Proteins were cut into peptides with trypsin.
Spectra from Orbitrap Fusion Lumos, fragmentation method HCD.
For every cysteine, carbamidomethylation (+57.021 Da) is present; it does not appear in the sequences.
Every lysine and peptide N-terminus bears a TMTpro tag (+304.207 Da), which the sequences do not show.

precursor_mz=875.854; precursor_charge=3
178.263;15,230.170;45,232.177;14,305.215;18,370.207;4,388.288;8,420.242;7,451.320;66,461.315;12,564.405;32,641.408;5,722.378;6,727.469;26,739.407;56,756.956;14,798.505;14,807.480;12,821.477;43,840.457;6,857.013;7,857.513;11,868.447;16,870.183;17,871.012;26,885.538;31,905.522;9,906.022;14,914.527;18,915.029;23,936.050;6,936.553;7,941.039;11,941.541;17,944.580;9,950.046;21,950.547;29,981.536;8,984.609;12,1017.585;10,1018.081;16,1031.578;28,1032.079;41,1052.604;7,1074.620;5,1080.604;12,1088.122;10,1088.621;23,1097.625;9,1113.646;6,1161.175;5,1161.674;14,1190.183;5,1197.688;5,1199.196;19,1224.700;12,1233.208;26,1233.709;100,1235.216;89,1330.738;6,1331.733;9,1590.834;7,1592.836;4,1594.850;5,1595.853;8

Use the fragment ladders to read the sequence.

Precursor neutral mass is 2624.540 Da (m/z 875.854, charge state 3+).

Stepping through the y ions from the C-terminus, beginning from water plus a proton (19.018):
y1 451.320: +432.302 = K(+304.21)
y2 564.405: +113.085 = L/I
y3 727.469: +163.064 = Y
y4 798.505: +71.036 = A
y5 885.538: +87.033 = S
y6 984.609: +99.071 = V
y7 1113.646: +129.037 = E
Last y ion to MH+: 1511.90 = a stretch of undetermined residues

b-ion series, N-terminus onward, starting at 1.007 (a proton):
b1 461.315: +460.308 = R with the terminal +304.21
b3 739.407: +278.092 = possibly D + Y, or F + M, or M + M(+15.99) (order not shown)
b4 868.447: +129.040 = E
b5 981.536: +113.089 = L/I
b6 1080.604: +99.068 = V

From b 1080.604, y 1113.646 and the neutral mass: 432.30 = K(+304.21)

From these steps alone: R(278.092 Da)ELVKEVSAYLK. I and L are not distinguished.

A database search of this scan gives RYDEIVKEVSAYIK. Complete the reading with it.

YD weighs 278.090, for the gap of 278.092.
Total: 2624.536 Da calculated, 2624.540 Da from the precursor.

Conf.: near certain, 99%
Identified fragments: {"451.320": "y1", "739.407": "b3", "821.477": "b8 2+", "1032.079": "b12 2+ isotope", "564.405": "y2", "885.538": "y5", "950.547": "b11 2+ isotope", "1031.578": "b12 2+", "871.012": "b9 2+", "727.469": "y3", "915.029": "b10 2+ isotope", "1088.621": "b13 2+ isotope", "950.046": "b11 2+", "914.527": "b10 2+", "305.215": "whole tag", "941.541": "b11-NH3 2+", "870.183": "parent-NH3 3+", "868.447": "b4", "906.022": "b10-NH3 2+", "756.956": "b7 2+", "798.505": "y4", "1080.604": "b6", "984.609": "y6", "461.315": "b1", "941.039": "b11-H2O 2+", "1088.122": "b13 2+", "905.522": "b10-H2O 2+", "981.536": "b5", "1052.604": "a6", "1113.646": "y7", "722.378": "b3-NH3", "840.457": "a4", "370.207": "b3 2+"}